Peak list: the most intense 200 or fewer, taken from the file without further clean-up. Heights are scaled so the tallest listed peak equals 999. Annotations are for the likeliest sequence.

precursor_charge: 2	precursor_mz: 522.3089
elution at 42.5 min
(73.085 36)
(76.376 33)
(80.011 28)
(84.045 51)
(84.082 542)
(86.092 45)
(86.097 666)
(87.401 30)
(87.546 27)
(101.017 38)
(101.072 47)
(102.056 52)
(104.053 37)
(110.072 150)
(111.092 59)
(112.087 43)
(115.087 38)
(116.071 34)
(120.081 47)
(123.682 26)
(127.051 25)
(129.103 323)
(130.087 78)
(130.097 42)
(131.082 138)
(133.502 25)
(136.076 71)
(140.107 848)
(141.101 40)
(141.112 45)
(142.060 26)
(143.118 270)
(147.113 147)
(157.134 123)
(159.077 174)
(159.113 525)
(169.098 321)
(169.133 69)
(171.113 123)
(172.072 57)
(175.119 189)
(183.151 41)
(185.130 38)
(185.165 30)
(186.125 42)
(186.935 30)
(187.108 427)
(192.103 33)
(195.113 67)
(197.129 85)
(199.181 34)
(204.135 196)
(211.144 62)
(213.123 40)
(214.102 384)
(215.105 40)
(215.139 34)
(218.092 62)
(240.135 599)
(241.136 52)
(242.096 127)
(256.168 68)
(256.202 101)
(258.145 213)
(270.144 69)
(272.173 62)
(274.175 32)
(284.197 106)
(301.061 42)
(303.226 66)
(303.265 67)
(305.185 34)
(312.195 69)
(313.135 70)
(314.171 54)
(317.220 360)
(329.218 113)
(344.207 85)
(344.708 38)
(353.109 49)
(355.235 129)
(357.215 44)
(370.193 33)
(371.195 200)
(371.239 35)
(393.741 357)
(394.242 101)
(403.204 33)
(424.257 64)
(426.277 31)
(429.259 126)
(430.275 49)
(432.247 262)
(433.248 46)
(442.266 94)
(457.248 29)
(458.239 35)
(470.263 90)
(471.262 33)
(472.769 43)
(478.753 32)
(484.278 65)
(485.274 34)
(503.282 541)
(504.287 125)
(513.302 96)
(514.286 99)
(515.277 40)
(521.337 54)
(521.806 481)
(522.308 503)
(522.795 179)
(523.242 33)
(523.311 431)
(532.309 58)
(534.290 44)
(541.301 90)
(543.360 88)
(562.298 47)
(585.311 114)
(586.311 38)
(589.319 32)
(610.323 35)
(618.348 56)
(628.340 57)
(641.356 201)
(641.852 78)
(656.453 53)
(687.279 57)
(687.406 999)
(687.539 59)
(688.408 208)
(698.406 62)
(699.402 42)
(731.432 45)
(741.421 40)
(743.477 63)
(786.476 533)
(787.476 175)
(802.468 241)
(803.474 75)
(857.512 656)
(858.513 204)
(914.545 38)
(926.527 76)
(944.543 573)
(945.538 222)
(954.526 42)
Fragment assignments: 687.406 (y6), 86.097 (L/I immonium), 857.512 (y8), 240.135 (b3-18), 944.543 (y9), 84.082 (K-17 immonium), 503.282 (y5), 786.476 (y7), 159.113 (a2), 522.308 (parent^2+), 187.108 (b2), 317.220 (y3), 393.741 (y7^2+), 129.103 (y1-18), 169.098 (b2-18), 143.118 (internal-AV-28), 432.247 (y4), 945.538 (y9 isotope), 258.145 (b3), 688.408 (y6 isotope), 858.513 (y8 isotope), 371.195 (internal-K(+56.03)AD), 204.135 (y2), 787.476 (y7 isotope), 159.077 (internal-SA), 147.113 (y1), 131.082 (internal-SA-28), 355.235 (internal-AVK(+56.03)), 429.259 (y8^2+), 504.287 (y5 isotope), 171.113 (internal-AV), 329.218 (a4), 284.197 (internal-VK(+56.03)), 256.202 (internal-VK(+56.03)-28), 394.242 (y7^2+ isotope), 513.302 (parent-18^2+), 442.266 (internal-SAVK(+56.03)), 470.263 (internal-VK(+56.03)AD), 344.207 (y6^2+), 130.087 (y1-17), 926.527 (y9-18), 256.168 (internal-K(+56.03)A), 484.278 (internal-K(+56.03)ADL), 241.136 (b3-18 isotope), 433.248 (y4 isotope), 357.215 (b4), 186.125 (y2-18), 344.708 (y6^2+ isotope), 485.274 (y5-18), 471.262 (internal-VK(+56.03)AD isotope)
Interpretation: VSAVK(+56.03)ADLGK 90%
Molecular formula: C46H82N12O15
Calculated monoisotopic mass: 1042.6023 Da
Mass error: +0.9 ppm
Backbone bonds with an ion: 9 of 9
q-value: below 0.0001
Precursor neutral mass: 1042.603 Da

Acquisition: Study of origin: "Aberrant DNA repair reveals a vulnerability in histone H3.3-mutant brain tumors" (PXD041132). The sample analysed here came from Homo sapiens. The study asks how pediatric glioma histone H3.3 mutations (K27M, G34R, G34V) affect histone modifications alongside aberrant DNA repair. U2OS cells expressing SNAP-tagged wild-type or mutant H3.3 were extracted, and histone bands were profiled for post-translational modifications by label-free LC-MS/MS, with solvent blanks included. The sample: strain: U2OS; material: cells (histone gel bands from total extract). The sample was digested using trypsin. Spectra were recorded on Q Exactive HF using HCD fragmentation.